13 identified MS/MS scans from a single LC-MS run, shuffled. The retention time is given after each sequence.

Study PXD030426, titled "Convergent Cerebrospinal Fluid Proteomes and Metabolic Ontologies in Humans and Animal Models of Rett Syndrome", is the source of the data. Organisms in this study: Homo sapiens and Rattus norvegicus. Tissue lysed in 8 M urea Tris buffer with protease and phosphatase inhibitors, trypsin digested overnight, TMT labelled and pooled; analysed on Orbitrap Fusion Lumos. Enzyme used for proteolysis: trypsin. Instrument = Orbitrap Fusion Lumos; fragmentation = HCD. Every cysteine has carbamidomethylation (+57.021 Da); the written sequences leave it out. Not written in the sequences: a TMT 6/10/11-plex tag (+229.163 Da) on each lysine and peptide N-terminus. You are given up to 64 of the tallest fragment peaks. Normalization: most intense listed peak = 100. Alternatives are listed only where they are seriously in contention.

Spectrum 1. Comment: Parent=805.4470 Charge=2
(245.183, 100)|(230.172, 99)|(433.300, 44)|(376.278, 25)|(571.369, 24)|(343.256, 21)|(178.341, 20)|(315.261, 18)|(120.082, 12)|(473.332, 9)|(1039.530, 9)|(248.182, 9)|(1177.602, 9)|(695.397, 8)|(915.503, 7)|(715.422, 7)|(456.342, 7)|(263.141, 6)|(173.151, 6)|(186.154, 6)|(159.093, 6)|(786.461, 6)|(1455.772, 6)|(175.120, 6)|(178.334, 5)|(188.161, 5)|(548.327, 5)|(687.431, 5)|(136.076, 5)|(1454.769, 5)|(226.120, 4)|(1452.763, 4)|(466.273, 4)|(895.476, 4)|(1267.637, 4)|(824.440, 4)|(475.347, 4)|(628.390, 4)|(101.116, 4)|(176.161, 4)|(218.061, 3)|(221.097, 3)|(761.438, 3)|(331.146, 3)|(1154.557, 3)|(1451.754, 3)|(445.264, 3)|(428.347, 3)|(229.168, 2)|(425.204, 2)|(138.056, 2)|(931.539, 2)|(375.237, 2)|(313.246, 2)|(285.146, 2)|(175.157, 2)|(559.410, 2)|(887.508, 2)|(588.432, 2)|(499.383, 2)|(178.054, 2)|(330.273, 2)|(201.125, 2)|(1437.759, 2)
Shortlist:
1) LLDGSAEFDGK 0.99
Assigned peaks: y1 (376.278), y2 (433.300), y3 (548.327), y4 (695.397), y5 (824.440), y6 (895.476), y8 (1039.530), y9 (1154.557), y10 (1267.637), b1 (343.256), b2 (456.342), b3 (571.369), b4 (628.390), b5 (715.422), b6 (786.461), b7 (915.503), b9 (1177.602), a1 (315.261), a2 (428.347), a5 (687.431), a7 (887.508), Imm-F (120.082), intact tag (230.172)
Eluted at 74.2 min

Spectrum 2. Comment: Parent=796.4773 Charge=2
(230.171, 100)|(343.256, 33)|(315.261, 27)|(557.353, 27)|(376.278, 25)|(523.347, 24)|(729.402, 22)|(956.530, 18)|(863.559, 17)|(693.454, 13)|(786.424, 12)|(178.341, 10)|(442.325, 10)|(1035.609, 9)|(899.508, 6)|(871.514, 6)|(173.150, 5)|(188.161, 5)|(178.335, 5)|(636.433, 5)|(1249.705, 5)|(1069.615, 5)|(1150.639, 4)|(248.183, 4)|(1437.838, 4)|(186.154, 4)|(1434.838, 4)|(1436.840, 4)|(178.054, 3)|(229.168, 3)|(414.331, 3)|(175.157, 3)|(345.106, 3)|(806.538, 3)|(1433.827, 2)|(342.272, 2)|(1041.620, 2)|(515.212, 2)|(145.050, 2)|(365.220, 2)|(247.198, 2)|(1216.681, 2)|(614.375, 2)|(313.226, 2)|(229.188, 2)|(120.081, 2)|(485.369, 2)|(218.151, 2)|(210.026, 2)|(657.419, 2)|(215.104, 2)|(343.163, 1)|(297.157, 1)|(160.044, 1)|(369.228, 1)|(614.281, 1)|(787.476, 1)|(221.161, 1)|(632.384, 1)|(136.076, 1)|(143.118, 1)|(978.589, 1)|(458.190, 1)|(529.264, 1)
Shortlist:
1) IVDGDGLGIFK 0.99
Assigned peaks: y1 (376.278), y2 (523.347), y3 (636.433), y4 (693.454), y5 (806.538), y6 (863.559), y7 (978.589), y8 (1035.609), y9 (1150.639), y10 (1249.705), b1 (343.256), b2 (442.325), b3 (557.353), b4 (614.375), b5 (729.402), b6 (786.424), b7 (899.508), b8 (956.530), b9 (1069.615), b10 (1216.681), a1 (315.261), a2 (414.331), a7 (871.514), a9 (1041.620), precursor-H2O^2+ (787.476), internal VD (215.104), internal GDGL (343.163), internal DGDG (345.106), Imm-F (120.081), intact tag (230.171)
Eluted at 93.6 min

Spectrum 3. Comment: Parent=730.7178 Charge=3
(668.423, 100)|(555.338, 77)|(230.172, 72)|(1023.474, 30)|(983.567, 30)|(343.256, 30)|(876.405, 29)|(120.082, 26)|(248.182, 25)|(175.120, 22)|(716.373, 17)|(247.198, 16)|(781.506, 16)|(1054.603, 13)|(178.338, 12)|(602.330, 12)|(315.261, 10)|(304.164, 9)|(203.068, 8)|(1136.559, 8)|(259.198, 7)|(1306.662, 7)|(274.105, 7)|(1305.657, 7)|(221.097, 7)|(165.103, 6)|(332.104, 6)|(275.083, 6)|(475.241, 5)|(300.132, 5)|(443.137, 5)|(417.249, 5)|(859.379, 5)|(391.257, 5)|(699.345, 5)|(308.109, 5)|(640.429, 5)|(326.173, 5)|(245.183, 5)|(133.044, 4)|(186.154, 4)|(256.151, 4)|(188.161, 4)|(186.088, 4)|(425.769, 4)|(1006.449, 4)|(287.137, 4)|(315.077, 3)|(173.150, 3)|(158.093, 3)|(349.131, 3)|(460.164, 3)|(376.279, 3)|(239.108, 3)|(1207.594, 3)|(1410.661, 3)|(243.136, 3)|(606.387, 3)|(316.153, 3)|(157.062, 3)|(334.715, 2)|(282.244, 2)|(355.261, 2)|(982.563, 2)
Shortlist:
1) LPDLISDALFCNGQIER 0.99
Assigned peaks: y1 (175.120), y2 (304.164), y3 (417.249), y5 (602.330), y6 (716.373), y7 (876.405), y8 (1023.474), y9 (1136.559), y10 (1207.594), b1 (343.256), b3 (555.338), b4 (668.423), b5 (781.506), b7 (983.567), b8 (1054.603), y1-NH3 (158.093), y2-NH3 (287.137), y6-NH3 (699.345), y7-NH3 (859.379), y8-NH3 (1006.449), a1 (315.261), a4 (640.429), internal GQ (186.088), internal SD (203.068), internal IE (243.136), internal SDA (274.105), internal CN (275.083), internal NGQ (300.132), internal FC (308.109), internal ISD (316.153), internal PDL (326.173), internal CNG (332.104), internal CNGQ (460.164), Imm-F (120.082), Imm-C(cam) (133.044), intact tag (230.172)
Eluted at 109.9 min

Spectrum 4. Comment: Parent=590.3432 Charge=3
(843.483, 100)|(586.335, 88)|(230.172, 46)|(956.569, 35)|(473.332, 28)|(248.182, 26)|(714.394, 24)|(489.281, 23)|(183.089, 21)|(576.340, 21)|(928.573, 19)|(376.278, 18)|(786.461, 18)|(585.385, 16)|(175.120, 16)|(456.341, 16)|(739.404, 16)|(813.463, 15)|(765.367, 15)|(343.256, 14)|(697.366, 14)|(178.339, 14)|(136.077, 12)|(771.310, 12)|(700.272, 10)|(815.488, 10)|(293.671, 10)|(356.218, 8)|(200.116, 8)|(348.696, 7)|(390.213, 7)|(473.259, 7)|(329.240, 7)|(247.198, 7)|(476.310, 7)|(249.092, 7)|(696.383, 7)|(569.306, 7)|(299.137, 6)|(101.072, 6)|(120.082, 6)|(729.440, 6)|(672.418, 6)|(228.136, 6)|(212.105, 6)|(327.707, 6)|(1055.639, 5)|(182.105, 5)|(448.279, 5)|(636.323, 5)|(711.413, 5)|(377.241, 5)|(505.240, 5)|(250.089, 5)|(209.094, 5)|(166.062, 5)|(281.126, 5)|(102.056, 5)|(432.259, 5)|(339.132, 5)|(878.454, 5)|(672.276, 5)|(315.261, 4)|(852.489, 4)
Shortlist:
1) LLESGGGLVQPGGSLR 0.99
Assigned peaks: y1 (175.120), y4 (432.259), y5 (489.281), y6 (586.335), y6^2+ (293.671), y7 (714.394), y8 (813.463), b1 (343.256), b2 (456.341), b3 (585.385), b4 (672.418), b5 (729.440), b6 (786.461), b7 (843.483), b8 (956.569), b9 (1055.639), y6-NH3 (569.306), y7-H2O (696.383), y7-NH3 (697.366), y7-H2O^2+ (348.696), a1 (315.261), a7 (815.488), a8 (928.573), internal PGG (212.105), internal VQ (228.136), internal PGGS (299.137), Imm-Q (101.072), Imm-E (102.056), intact tag (230.172)
Apparently also in the isolation window: DQYELLCLDNTR, charge 3, m/z 590.30; its peaks: y3 (390.213), b2 (473.259), y4 (505.240), b3 (636.323), b4 (765.367), b5 (878.454)
Eluted at 75.0 min

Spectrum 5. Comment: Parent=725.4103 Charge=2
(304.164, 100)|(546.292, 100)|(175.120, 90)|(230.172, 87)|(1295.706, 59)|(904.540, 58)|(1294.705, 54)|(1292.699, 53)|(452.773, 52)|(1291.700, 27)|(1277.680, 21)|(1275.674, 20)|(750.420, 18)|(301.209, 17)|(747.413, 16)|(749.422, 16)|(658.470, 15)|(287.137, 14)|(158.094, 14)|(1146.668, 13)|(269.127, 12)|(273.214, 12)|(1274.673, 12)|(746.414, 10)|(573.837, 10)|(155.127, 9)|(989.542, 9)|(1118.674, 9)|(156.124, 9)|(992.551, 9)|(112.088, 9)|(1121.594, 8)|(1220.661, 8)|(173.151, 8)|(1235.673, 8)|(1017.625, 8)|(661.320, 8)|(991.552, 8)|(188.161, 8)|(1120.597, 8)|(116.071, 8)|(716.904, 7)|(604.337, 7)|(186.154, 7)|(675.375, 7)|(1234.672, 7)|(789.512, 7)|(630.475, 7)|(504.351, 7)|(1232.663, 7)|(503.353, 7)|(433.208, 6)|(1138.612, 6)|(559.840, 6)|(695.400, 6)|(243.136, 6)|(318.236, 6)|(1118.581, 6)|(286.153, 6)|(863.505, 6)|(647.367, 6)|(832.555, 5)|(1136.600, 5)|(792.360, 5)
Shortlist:
1) AKMDLEER 0.99
Assigned peaks: y1 (175.120), y2 (304.164), y3 (433.208), y4 (546.292), y5 (661.320), y6 (792.360), b1 (301.209), b2 (658.470), b3 (789.512), b4 (904.540), b4^2+ (452.773), b5 (1017.625), b6 (1146.668), b6^2+ (573.837), y1-NH3 (158.094), y2-H2O (286.153), y2-NH3 (287.137), a1 (273.214), a2 (630.475), a6 (1118.674), precursor-NH3^2+ (716.904), internal LE (243.136), internal KMD (604.337), Imm-R-NH3 (112.088), intact tag (230.172)
Eluted at 41.8 min

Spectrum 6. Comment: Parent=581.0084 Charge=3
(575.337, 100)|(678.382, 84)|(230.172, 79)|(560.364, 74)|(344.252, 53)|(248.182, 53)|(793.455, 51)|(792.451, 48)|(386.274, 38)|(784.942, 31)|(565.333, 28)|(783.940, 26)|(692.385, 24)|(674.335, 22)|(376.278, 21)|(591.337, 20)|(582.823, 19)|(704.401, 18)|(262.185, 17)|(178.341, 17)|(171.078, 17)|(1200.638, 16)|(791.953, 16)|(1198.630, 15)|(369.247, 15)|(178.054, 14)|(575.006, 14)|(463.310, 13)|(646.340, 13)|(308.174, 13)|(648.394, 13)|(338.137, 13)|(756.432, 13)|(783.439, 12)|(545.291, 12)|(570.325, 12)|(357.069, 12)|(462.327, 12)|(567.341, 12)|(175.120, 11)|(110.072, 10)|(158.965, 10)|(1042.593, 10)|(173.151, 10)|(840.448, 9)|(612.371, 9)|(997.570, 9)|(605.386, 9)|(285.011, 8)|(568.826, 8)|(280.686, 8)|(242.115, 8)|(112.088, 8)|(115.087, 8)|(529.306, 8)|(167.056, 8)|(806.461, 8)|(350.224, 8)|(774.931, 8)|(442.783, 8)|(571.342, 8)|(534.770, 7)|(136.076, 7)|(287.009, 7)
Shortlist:
1) RPEASSPARPSK 0.99
Assigned peaks: y1 (376.278), y2 (463.310), y3 (560.364), y3^2+ (280.686), y6^2+ (442.783), y9^2+ (565.333), y11^2+ (678.382), b1 (386.274), b3 (612.371), b9^2+ (591.337), y4-NH3^2+ (350.224), b6-NH3 (840.448), b9-NH3^2+ (582.823), precursor-H2O^3+ (575.006), precursor-NH3^3+ (575.337), Imm-R-NH3 (112.088), intact tag (230.172)
Eluted at 24.7 min

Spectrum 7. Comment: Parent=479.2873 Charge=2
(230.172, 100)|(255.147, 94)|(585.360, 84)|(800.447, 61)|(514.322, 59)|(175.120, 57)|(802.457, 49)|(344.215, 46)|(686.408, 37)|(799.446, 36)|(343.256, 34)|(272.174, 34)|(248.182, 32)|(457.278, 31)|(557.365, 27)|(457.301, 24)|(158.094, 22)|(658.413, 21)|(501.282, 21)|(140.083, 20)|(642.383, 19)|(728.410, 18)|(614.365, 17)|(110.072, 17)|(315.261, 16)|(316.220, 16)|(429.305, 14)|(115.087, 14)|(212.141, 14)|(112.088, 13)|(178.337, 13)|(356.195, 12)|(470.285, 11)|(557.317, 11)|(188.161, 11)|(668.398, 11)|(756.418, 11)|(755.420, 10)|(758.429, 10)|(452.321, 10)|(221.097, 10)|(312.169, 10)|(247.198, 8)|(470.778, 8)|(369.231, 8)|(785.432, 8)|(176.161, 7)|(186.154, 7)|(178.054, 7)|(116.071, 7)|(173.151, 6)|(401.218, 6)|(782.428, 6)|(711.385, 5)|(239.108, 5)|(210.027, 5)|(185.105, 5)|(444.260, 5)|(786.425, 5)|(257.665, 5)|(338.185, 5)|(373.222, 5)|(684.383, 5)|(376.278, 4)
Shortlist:
1) NLGATPR 0.99
Assigned peaks: y1 (175.120), y2 (272.174), y3 (373.222), y4 (444.260), y5 (501.282), y6 (614.365), b1 (344.215), b2 (457.301), b3 (514.322), b4 (585.360), b5 (686.408), y1-NH3 (158.094), y2-NH3 (255.147), y3-NH3 (356.195), b5-H2O (668.398), a1 (316.220), a2 (429.305), a4 (557.365), a5 (658.413), precursor-H2O^2+ (470.285), precursor-NH3^2+ (470.778), Imm-R-NH3 (112.088), intact tag (230.172)
Eluted at 29.6 min

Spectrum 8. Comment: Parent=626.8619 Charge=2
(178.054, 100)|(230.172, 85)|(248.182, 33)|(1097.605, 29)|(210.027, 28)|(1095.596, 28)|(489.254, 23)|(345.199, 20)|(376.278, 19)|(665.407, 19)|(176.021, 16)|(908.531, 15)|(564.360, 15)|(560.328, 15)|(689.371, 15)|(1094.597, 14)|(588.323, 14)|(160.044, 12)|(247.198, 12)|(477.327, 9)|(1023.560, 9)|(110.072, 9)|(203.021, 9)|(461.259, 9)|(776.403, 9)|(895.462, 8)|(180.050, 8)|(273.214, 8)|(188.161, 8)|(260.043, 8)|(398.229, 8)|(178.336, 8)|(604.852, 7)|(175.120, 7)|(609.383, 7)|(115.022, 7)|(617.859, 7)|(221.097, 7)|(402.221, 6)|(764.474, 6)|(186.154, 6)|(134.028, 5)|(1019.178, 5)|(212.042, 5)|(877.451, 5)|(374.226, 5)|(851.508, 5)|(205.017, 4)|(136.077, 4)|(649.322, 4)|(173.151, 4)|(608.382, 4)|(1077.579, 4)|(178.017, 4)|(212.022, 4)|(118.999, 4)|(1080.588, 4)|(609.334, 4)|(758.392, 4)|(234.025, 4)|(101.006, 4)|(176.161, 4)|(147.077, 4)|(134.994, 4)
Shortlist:
1) DGSVTSTK 0.99
Assigned peaks: y1 (376.278), y2 (477.327), y3 (564.360), y4 (665.407), y5 (764.474), y6 (851.508), y7 (908.531), b1 (345.199), b2 (402.221), b3 (489.254), b4 (588.323), b5 (689.371), b6 (776.403), b7 (877.451), b6-H2O (758.392), a2 (374.226), a3 (461.259), a4 (560.328), precursor-H2O^2+ (617.859), intact tag (230.172)
Eluted at 28.9 min

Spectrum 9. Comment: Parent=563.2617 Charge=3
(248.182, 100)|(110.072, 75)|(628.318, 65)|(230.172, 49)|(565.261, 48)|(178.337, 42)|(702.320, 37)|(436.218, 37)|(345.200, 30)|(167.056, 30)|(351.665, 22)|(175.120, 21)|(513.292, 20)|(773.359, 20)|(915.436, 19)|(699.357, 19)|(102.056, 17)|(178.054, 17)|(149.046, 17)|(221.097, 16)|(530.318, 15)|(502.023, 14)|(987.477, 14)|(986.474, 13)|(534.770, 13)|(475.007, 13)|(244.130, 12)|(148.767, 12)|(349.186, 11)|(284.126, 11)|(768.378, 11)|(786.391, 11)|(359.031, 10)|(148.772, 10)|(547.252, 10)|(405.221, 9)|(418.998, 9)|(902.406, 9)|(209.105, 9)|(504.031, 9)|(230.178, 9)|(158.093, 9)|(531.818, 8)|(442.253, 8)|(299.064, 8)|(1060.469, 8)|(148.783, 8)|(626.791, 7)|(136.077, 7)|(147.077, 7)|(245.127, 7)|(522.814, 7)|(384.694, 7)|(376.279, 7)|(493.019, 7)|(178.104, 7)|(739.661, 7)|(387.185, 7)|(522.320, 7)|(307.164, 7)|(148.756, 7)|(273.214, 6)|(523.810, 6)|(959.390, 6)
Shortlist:
1) DPADASEAHESSSR 0.99
Assigned peaks: y1 (175.120), y3 (349.186), y4 (436.218), y5 (565.261), y6 (702.320), y6^2+ (351.665), y7 (773.359), y7^2+ (387.185), y8 (902.406), y10 (1060.469), b1 (345.200), b2 (442.253), b3 (513.292), b4 (628.318), b5 (699.357), b6 (786.391), b7 (915.436), b8 (986.474), b10^2+ (626.791), y1-NH3 (158.093), y2-NH3 (245.127), y5-H2O (547.252), b6-H2O (768.378), internal AH (209.105), internal PAD (284.126), Imm-E (102.056), Imm-H (110.072), intact tag (230.172), b8 isotope (987.477)
Eluted at 20.4 min

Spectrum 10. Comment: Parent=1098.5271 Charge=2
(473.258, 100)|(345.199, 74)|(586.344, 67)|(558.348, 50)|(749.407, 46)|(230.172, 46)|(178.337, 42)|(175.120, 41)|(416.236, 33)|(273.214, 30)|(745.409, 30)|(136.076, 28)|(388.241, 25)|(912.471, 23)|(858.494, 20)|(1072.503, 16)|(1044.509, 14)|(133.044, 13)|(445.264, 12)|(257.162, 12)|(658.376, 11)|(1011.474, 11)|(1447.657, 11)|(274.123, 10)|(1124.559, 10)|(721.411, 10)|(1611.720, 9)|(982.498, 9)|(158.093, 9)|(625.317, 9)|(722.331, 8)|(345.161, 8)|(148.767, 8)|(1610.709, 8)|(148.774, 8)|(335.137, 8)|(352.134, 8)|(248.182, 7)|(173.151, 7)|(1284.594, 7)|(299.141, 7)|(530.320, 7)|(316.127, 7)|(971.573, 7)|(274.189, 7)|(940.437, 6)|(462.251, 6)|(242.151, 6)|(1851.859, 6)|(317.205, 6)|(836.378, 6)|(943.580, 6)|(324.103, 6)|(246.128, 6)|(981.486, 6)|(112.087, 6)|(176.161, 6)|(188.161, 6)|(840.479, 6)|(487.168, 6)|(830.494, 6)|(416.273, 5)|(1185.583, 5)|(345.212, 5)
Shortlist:
1) DAGIYYCLASNNYGMVR 0.99
Assigned peaks: y1 (175.120), y2 (274.189), y4 (462.251), y5 (625.317), y8 (940.437), y9 (1011.474), y10 (1124.559), y11 (1284.594), y12 (1447.657), y13 (1610.709), y16 (1851.859), b1 (345.199), b2 (416.236), b3 (473.258), b4 (586.344), b5 (749.407), b6 (912.471), b7 (1072.503), b8 (1185.583), y1-NH3 (158.093), y2-NH3 (257.162), y6-NH3 (722.331), y7-NH3 (836.378), a1 (317.205), a2 (388.241), a3 (445.264), a4 (558.348), a5 (721.411), a7 (1044.509), internal AGI (242.151), internal CL-CO (246.128), internal CL (274.123), internal SNN (316.127), internal YC (324.103), internal NYG (335.137), internal CLA (345.161), internal YGM (352.134), internal YYC (487.168), Imm-R-NH3 (112.087), Imm-C(cam) (133.044), Imm-Y (136.076), intact tag (230.172), y13 isotope (1611.720)
Eluted at 83.2 min

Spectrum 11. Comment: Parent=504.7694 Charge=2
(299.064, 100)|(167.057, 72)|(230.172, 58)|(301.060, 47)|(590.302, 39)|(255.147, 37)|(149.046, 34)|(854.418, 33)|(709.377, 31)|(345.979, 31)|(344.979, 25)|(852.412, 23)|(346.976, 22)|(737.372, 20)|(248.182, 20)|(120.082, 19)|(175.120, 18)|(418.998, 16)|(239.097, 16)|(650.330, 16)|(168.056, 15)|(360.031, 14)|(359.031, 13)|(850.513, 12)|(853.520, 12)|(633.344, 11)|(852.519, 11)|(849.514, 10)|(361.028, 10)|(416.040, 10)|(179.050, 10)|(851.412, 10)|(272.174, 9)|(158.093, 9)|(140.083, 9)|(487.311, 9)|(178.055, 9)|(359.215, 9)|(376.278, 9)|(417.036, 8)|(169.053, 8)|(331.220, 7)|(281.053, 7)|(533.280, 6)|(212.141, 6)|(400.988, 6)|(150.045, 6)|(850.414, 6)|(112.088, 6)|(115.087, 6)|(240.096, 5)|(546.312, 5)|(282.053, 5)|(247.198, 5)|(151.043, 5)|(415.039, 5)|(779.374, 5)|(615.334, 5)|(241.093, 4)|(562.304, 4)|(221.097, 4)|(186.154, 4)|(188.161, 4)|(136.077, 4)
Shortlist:
1) ESSGFPR 0.98
Assigned peaks: y1 (175.120), y2 (272.174), y6 (650.330), b1 (359.215), b3 (533.280), b4 (590.302), b5 (737.372), y1-NH3 (158.093), y2-NH3 (255.147), a1 (331.220), a4 (562.304), a5 (709.377), Imm-R-NH3 (112.088), Imm-F (120.082), intact tag (230.172)
Eluted at 33.4 min

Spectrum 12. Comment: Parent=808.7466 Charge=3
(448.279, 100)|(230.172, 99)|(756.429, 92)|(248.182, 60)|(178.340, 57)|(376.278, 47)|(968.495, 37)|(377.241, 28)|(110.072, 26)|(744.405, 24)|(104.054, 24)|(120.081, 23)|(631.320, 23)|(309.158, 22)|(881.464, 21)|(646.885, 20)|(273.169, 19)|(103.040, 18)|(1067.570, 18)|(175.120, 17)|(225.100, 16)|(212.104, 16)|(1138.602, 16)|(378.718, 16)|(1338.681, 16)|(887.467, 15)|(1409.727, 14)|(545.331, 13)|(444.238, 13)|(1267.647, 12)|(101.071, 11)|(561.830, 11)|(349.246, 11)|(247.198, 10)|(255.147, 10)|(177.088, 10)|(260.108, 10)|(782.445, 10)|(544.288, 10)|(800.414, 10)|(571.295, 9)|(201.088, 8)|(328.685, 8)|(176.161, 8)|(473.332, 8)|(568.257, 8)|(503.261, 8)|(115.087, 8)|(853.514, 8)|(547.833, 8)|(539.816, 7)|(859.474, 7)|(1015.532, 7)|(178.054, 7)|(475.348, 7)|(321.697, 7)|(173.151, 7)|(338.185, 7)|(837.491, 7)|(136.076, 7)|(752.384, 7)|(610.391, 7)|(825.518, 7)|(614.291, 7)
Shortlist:
1) FAPPNMQAAEAVSHIQSSGPR 0.99
Assigned peaks: y1 (175.120), y5 (503.261), y6 (631.320), y7 (744.405), y8 (881.464), y9 (968.495), y10 (1067.570), y11 (1138.602), y12 (1267.647), y13 (1338.681), y14 (1409.727), b1 (377.241), b2 (448.279), b3 (545.331), b5 (756.429), b6 (887.467), b7 (1015.532), y2-NH3 (255.147), y6-NH3 (614.291), a1 (349.246), a6 (859.474), internal AE (201.088), internal PN (212.104), internal SH (225.100), internal MQ (260.108), internal PPN (309.158), internal SHI (338.185), internal PPNMQ (568.257), Imm-Q (101.071), Imm-M (104.054), Imm-H (110.072), Imm-F (120.081), intact tag (230.172)
Eluted at 73.0 min

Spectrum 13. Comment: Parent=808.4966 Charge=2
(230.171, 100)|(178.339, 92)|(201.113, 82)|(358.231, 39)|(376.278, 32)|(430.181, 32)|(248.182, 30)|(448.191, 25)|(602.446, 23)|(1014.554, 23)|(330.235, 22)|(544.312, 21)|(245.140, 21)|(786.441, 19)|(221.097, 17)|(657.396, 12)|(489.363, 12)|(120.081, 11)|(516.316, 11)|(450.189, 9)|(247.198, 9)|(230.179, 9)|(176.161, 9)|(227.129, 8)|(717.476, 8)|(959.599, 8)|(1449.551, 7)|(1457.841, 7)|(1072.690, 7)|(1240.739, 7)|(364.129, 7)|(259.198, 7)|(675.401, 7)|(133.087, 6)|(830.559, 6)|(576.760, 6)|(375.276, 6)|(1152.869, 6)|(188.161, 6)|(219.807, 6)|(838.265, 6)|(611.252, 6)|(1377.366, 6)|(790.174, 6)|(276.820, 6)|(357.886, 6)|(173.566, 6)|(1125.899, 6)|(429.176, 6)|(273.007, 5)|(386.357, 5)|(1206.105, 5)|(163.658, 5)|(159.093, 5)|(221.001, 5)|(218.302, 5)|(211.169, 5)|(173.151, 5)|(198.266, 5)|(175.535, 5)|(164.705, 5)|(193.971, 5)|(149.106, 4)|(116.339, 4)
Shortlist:
1) QWLEIDLLK 0.99
Assigned peaks: y1 (376.278), y2 (489.363), y3 (602.446), y4 (717.476), y5 (830.559), y6 (959.599), y7 (1072.690), b1 (358.231), b2 (544.312), b3 (657.396), b4 (786.441), b6 (1014.554), a1 (330.235), a2 (516.316), Imm-W (159.093), intact tag (230.171)
Eluted at 105.7 min